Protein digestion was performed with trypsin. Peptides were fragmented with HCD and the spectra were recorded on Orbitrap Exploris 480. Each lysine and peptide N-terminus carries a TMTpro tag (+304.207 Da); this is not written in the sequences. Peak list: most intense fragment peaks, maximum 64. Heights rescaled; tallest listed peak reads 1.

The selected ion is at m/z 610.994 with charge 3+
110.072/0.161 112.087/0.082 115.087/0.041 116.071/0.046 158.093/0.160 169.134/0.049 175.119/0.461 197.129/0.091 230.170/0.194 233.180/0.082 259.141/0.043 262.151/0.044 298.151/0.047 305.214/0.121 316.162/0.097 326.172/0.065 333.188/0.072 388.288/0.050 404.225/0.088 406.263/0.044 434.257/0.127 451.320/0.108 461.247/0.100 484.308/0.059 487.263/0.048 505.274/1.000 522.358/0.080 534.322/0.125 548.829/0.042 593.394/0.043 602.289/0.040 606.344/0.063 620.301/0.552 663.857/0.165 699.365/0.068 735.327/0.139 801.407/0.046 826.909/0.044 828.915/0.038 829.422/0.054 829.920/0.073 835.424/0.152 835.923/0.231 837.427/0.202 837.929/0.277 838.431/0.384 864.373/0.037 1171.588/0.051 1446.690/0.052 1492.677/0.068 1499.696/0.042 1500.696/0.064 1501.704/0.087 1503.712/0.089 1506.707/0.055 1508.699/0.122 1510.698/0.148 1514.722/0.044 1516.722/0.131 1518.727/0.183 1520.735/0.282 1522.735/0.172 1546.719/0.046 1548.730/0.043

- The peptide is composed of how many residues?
  Number of residues: 11.

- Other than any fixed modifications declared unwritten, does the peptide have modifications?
  No modification to report.

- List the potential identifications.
  ETKEDDTAGTR
P(correct): 99%

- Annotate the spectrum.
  {"y1": 175.119, "y3": 333.188, "y4": 404.225, "y5": 505.274, "y6": 620.301, "y7": 735.327, "y8": 864.373, "y10²⁺": 699.365, "b1": 434.257, "b3²⁺": 484.308, "b4²⁺": 548.829, "b5²⁺": 606.344, "b6²⁺": 663.857, "y1-NH3": 158.093, "y2-NH3": 259.141, "y3-NH3": 316.162, "y5-H2O": 487.263, "y6-H2O": 602.289, "a1": 406.263, "imm R-NH3": 112.087, "tag ion": 305.214}

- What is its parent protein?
  Dihydropyrimidinase (Dpys, Q9EQF5), residues 504 to 514.

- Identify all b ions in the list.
  b1, b3, b4, b5 and b6.

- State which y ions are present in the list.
  y1, y3, y4, y5, y6, y7, y8 and y10.

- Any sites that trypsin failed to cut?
  The sequence shows 1: after K3.